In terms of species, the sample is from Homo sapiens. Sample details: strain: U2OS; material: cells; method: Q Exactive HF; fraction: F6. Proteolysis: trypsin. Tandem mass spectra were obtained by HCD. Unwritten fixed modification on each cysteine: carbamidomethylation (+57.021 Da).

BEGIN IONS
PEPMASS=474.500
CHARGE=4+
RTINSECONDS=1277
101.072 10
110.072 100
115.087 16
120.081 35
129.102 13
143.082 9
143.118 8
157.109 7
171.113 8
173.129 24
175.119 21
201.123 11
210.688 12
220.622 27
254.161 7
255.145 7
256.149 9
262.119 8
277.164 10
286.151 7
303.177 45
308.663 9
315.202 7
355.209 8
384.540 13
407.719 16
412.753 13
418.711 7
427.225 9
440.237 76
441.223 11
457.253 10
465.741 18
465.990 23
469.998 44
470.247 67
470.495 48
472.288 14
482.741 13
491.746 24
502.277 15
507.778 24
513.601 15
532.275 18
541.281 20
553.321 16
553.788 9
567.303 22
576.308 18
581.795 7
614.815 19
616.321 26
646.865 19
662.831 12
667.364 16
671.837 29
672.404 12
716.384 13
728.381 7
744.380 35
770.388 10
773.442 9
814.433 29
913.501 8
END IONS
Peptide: RPTFNQHTVFNLHQR
Match confidence: very strong, 99%
Not ruled out: none close
Monoisotopic mass: 1893.9710 Da; Backbone bonds with an ion: 13 of 14; Taxon: Homo sapiens; Measured neutral mass: 1893.971 Da; Order taken from the database: R1-P2
Peak labels: 101.072 (Q immonium) | 110.072 (H immonium) | 120.081 (F immonium) | 157.109 (y(1)-H2O+) | 173.129 (int TV-CO) | 175.119 (y(1)+) | 201.123 (int TV) | 220.622 (y(3)++) | 254.161 (b(2)+) | 262.119 (int FN) | 277.164 (y(4)++) | 286.151 (y(2)-NH3+) | 303.177 (y(2)+) | 308.663 (b(5)++) | 355.209 (b(3)+) | 384.540 (y(9)+++) | 407.719 (y(6)++) | 427.225 (y(10)+++) | 440.237 (y(3)+) | 441.223 (b(7)++) | 457.253 (y(7)++) | 469.998 (parent-H2O++++) | 470.247 (parent-NH3++++) | 470.495 (parent-NH3++++ M+1) | 482.741 (b(8)-H2O++) | 491.746 (b(8)++) | 502.277 (b(4)+) | 507.778 (y(8)++) | 532.275 (b(9)-H2O++) | 541.281 (b(9)++) | 553.321 (y(4)+) | 567.303 (y(9)-H2O++) | 576.308 (y(9)++) | 614.815 (b(10)++) | 616.321 (b(5)+) | 662.831 (b(11)-H2O++) | 667.364 (y(5)+) | 671.837 (b(11)++) | 716.384 (a(6)+) | 728.381 (b(12)++) | 744.380 (b(6)+) | 814.433 (y(6)+) | 913.501 (y(7)+)